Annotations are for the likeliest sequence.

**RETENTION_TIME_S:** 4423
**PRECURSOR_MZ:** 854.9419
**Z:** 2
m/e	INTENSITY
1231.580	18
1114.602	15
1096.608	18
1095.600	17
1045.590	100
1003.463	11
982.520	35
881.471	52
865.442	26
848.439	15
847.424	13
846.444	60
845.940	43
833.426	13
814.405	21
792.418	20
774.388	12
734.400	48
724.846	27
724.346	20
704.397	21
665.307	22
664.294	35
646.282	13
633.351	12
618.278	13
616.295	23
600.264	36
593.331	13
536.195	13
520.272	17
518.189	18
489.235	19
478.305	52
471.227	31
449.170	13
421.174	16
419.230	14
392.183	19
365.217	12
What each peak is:
365.217: y(3)
421.174: a(4)
449.170: b(4)
478.305: y(4)
518.189: b(5)-H2O
536.195: b(5)
593.331: y(5)
616.295: b(11)^2
646.282: b(6)-H2O
664.294: b(6)
704.397: y(12)^2
845.940: p-H2O^2
846.444: p-H2O^2 M+1
1003.463: b(9)
1045.590: y(9)
1231.580: b(11)
Candidate: EGDFSKPELLDIAFK - 0.99
Molecular formula: C79H121N17O25
Share of listed intensity explained: 46%
Cleavages seen: 8 of 14
Precursor neutral mass: 1707.869 Da

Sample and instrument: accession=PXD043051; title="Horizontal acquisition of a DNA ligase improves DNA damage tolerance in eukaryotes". The sample analysed here came from Adineta vaga. Experimental condition: material: whole animal soluble protein extract. The protease used was trypsin. Instrument for these spectra: timsTOF Pro.